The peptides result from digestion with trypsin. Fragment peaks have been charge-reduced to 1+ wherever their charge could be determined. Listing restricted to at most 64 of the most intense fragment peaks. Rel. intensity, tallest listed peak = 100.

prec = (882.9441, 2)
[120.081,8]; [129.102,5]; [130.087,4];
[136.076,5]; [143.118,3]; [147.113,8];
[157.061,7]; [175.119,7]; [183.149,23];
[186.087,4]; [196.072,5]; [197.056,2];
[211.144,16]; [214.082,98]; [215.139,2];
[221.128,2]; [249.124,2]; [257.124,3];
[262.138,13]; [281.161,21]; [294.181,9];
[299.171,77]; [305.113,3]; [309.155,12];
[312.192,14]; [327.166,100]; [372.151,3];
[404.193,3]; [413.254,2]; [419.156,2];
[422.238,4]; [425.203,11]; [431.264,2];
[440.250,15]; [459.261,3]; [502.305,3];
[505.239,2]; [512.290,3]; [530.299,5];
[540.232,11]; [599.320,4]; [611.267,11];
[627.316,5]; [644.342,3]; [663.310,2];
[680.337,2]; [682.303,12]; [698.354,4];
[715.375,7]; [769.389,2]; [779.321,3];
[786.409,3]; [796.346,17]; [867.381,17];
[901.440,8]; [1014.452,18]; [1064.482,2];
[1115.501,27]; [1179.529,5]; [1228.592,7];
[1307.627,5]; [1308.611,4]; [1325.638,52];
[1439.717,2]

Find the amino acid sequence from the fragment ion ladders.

The precursor's neutral mass is 1763.874 Da, given m/z 882.9441 and charge 2+.

Start at 19.018 (water plus a proton) and follow the y series from the C-terminus:
y1 147.113: +128.095 = K
y2 262.138: +115.025 = D
y3 425.203: +163.065 = Y
y4 540.232: +115.029 = D
y5 611.267: +71.035 = A
y6 682.303: +71.036 = A
y7 796.346: +114.043 = N
y8 867.381: +71.035 = A
y9 1014.452: +147.071 = F
y10 1115.501: +101.049 = T
y11 1228.592: +113.091 = L/I
y12 1325.638: +97.046 = P
From: last y ion; to: whole peptide (MH+); difference: 439.24 = residues left unassigned

The b series is read from the N-terminus and starts from a proton (1.007):
b1 157.061: +156.054 = Q with the terminal +27.99
b2 214.082: +57.021 = G
b3 327.166: +113.084 = L/I
b4 440.250: +113.084 = L/I

The match is the peptide [Formyl]-QGLLPLTFANAADYDK. Its calculated mass is 1763.873 Da. The steps do not tell L from I, so the letters chosen there are not shown by the ladders.

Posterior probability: 0.90
Identified fragments:
- b3, 327.166
- b2, 214.082
- a3, 299.171
- y12, 1325.638
- y10, 1115.501
- internal LP-CO, 183.149
- y9, 1014.452
- y8, 867.381
- y7, 796.346
- internal LP, 211.144
- b4, 440.250
- internal PLT, 312.192
- y2, 262.138
- b3-H2O, 309.155
- y6, 682.303
- y4, 540.232
- y5, 611.267
- y3, 425.203
- internal PLT-H2O, 294.181
- imm F, 120.081
- y1, 147.113
- b1, 157.061
- y11, 1228.592
- imm Y, 136.076
- y1-H2O, 129.102
- b2-H2O, 196.072
- internal PLTFA, 530.299
- y12-H2O, 1307.627
- y12-NH3, 1308.611
- y1-NH3, 130.087
- a2, 186.087
- b4-H2O, 422.238
- internal ANA, 257.124
- y7-NH3, 779.321
- internal PLTF, 459.261
- internal PLTFAN, 644.342
- internal NAAD, 372.151
- internal FANA, 404.193
- internal TF, 249.124
- internal TF-CO, 221.128
- internal LT, 215.139
- b2-NH3, 197.056